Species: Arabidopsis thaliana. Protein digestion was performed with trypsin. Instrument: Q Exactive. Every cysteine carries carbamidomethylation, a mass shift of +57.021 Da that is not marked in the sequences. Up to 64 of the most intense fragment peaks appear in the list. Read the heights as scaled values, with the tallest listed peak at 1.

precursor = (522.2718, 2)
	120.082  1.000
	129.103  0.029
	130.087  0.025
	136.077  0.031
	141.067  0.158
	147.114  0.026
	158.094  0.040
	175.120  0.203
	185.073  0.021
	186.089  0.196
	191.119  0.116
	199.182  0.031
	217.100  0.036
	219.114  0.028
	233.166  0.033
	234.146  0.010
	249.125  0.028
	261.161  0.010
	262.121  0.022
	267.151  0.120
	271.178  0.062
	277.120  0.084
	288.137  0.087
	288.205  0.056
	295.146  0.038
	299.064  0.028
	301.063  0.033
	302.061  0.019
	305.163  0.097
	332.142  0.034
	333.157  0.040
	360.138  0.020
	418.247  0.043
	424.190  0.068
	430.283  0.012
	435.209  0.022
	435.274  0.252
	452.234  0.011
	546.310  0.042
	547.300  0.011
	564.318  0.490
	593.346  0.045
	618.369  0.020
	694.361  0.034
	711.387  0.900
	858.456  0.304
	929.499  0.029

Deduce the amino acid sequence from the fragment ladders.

Charge 2+ and m/z 522.2718 put the neutral mass of the precursor at 1042.529 Da.

The y series goes from the C-terminus, and its starting value is water plus a proton (19.018):
y1 175.120: +156.102 = R
y2 288.205: +113.085 = L/I
y3 435.274: +147.069 = F
y4 564.318: +129.044 = E
y5 711.387: +147.069 = F
y6 858.456: +147.069 = F
y7 929.499: +71.043 = A
From the end of the y ladder to the whole peptide (MH+): 114.04 = perhaps N, or G + G

Reading the b ions from the N-terminus, with a proton (1.007) as the start:
b 186.089: +185.082 = perhaps A + N, or G + Q (order unknown)
b 333.157: +147.068 = F

These steps get as far as [114.04]AFFEFLR, leaving the gaps open. Each L may be isoleucine.

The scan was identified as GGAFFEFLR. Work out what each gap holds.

Gap 114.04 -> GG (114.043)
Calculated mass 1042.524 Da; observed 1042.529 Da.

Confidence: 99%
Annotated peaks: 120.082 [imm. F], 158.094 [a3+], 175.120 [y1+], 186.089 [b3+], 191.119 [int AF-CO], 219.114 [int AF], 233.166 [int FL-CO], 249.125 [int FE-CO], 261.161 [int FL], 267.151 [int FF-CO], 271.178 [y2-NH3+], 277.120 [int FE], 288.205 [y2+], 295.146 [int FF], 305.163 [a4+], 333.157 [b4+], 418.247 [y3-NH3+], 424.190 [int FFE], 435.274 [y3+], 546.310 [y4-H2O+], 564.318 [y4+], 694.361 [y5-NH3+], 711.387 [y5+], 858.456 [y6+], 929.499 [y7+]